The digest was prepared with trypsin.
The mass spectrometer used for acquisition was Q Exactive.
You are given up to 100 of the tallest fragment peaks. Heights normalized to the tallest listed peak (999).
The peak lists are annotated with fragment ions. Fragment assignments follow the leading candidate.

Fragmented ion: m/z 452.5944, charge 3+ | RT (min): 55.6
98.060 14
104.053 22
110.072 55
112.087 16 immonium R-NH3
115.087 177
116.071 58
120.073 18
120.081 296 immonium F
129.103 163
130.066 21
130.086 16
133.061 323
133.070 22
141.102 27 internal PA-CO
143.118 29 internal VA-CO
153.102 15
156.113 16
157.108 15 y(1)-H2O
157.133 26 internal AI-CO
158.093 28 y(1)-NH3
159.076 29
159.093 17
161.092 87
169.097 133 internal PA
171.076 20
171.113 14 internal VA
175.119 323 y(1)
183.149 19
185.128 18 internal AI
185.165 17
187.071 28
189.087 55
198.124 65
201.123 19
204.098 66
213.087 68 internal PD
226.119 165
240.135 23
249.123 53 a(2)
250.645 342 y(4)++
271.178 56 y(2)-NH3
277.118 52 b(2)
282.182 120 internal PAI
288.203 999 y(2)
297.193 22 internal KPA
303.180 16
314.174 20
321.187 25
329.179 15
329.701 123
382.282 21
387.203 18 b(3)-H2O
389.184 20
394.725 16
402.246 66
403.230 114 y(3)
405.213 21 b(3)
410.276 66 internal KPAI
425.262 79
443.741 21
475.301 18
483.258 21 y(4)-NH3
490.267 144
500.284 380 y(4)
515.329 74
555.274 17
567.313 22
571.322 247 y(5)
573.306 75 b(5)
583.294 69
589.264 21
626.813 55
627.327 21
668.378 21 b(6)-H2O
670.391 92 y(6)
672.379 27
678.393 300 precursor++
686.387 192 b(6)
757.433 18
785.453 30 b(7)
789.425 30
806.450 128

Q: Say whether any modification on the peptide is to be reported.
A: Nope.

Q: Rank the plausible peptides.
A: FEKPAIVAPDIR (confidence 99%)